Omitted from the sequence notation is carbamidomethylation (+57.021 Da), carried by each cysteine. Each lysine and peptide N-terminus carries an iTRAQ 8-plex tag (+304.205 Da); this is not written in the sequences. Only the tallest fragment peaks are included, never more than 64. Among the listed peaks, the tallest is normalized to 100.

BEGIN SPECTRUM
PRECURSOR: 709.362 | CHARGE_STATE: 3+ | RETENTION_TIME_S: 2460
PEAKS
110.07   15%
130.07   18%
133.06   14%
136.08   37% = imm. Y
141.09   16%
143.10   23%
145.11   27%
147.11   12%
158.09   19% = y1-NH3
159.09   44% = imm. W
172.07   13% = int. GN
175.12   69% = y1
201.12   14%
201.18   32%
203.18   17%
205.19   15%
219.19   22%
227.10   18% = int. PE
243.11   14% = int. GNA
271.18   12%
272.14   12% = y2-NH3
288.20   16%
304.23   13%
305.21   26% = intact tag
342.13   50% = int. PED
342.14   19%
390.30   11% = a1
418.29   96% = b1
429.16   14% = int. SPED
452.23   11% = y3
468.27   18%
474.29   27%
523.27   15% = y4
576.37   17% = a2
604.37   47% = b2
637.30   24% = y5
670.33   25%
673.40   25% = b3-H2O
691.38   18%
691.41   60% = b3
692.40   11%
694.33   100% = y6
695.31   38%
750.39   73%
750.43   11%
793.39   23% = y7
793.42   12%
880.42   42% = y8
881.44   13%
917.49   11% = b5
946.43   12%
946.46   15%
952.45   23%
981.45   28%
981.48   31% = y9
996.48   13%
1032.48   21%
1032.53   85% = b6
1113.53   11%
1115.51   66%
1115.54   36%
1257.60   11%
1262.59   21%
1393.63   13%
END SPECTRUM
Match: LWSPEDITSVGNAYNR 0.99
Elemental formula: C87[13C]7H144N25[15N]O30
Monoisotopic mass: 2125.0747 Da
Share of listed intensity explained: 53%
Bond coverage: 13 of 15
Protein: Beta-hexosaminidase subunit beta (HEXB, P49614)
Measured neutral mass: 2125.064 Da
Order not fixed by the main ion series: P4-E5, Y14-N15

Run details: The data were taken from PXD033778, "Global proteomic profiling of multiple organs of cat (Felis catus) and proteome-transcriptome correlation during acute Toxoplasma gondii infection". The sample material stems from Felis catus. The proteins underwent trypsin digestion. The peptides were measured on TripleTOF 5600.